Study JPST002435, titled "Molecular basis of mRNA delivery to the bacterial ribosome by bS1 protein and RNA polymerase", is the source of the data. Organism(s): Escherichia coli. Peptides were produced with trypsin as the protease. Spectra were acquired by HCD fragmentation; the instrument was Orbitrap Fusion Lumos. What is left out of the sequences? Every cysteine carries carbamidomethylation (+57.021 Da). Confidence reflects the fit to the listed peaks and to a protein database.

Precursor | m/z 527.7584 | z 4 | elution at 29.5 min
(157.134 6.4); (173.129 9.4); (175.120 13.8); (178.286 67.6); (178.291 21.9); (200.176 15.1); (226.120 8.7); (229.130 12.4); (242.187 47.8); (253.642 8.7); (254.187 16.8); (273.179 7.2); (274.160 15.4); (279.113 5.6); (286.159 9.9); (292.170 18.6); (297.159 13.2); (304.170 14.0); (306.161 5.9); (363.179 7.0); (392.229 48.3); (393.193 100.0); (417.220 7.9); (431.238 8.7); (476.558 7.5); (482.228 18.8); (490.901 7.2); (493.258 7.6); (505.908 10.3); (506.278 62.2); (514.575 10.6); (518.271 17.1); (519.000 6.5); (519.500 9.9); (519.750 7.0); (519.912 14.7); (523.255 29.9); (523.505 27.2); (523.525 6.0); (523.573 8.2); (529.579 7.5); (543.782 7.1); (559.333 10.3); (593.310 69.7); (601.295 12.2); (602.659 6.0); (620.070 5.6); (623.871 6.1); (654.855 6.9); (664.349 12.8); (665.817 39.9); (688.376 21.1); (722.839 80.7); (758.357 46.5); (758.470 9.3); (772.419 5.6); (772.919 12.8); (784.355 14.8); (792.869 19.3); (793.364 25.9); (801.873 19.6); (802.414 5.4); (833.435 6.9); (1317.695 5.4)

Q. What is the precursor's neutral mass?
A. Taking the proton mass 1.00728 off the m/z and then multiplying by 4 gives 2107.004 Da.

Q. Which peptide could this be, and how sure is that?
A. PQHVICHLTDENASISMR, 99%

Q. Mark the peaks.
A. 175.120 [y1] | 226.120 [b2] | 253.642 [y4^2] | 297.159 [y5^2] | 306.161 [y2] | 363.179 [b3] | 393.193 [y3] | 482.228 [b12^3] | 493.258 [b8^2] | 505.908 [b13^3] | 506.278 [y4] | 523.255 [parent-18^4] | 523.505 [parent-17^4] | 543.782 [b9^2] | 593.310 [y5] | 601.295 [b10^2] | 664.349 [y6] | 665.817 [b11^2] | 722.839 [b12^2] | 758.357 [b13^2] | 792.869 [b14-18^2] | 793.364 [b14-17^2] | 801.873 [b14^2]

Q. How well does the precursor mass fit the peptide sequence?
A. The deviation from the calculated m/z of 527.7557 is +5.0 ppm.